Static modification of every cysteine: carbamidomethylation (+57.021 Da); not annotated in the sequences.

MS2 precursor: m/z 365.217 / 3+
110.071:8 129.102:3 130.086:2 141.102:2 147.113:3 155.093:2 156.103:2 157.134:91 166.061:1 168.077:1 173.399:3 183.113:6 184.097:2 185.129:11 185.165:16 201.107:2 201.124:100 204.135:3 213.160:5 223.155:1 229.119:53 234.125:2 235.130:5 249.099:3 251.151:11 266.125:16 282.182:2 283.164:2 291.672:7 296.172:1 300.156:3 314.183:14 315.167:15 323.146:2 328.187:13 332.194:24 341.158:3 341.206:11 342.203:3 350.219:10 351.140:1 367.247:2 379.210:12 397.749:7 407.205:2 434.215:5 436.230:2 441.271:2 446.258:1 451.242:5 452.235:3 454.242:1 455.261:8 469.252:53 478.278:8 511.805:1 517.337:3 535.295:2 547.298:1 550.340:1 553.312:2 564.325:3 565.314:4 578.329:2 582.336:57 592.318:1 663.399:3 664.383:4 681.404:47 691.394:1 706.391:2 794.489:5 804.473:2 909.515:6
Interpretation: AIDLVIHQGK
Conf.: 99%
Backbone bonds with an ion: 9 of 9 | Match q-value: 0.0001 | Protein: dTDP-glucose 4,6-dehydratase (rffG1, A0A0D8FY04) | Species: Ferrimicrobium acidiphilum | Neutral mass: 1092.629 Da | Order taken from the database: none
Ion assignments: y1 at 147.113; y2 at 204.135; y3 at 332.194; y4 at 469.252; y4++ at 235.130; y5 at 582.336; y5++ at 291.672; y6 at 681.404; y6++ at 341.206; y7 at 794.489; y7++ at 397.749; y8 at 909.515; y8++ at 455.261; y9++ at 511.805; b2 at 185.129; b3 at 300.156; y1-H2O at 129.102; y1-NH3 at 130.086; y3-H2O at 314.183; y3-NH3 at 315.167; y4-H2O at 451.242; y5-NH3 at 565.314; y6-NH3 at 664.383; y8-H2O++ at 446.258; a2 at 157.134; int(LV-CO) at 185.165; int(ID-CO) at 201.124; int(LV) at 213.160; int(IH-CO) at 223.155; int(ID) at 229.119; int(IH) at 251.151; int(HQ) at 266.125; int(HQG) at 323.146; int(DLV) at 328.187; int(IDL) at 342.203; int(VIH) at 350.219; int(IHQ) at 379.210; int(IHQG) at 436.230; int(IDLV) at 441.271; int(VIHQ) at 478.278; imm. H at 110.071

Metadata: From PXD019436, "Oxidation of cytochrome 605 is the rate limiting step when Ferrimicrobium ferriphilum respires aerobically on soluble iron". Species of origin: Ferrimicrobium acidiphilum DSM 19497. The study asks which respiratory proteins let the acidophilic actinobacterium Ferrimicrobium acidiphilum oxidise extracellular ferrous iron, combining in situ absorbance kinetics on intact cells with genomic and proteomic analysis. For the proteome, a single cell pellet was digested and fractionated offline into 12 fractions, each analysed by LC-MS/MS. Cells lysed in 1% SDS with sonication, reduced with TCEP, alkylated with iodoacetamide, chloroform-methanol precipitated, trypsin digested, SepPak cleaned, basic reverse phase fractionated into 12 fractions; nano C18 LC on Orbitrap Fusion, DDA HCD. The sample: run type: fraction series; strain: DSM 19497; material: cells; fraction: basic reverse phase fraction 10. Digestion of the proteins employed trypsin. Spectra were acquired by HCD fragmentation; the instrument was Orbitrap Fusion.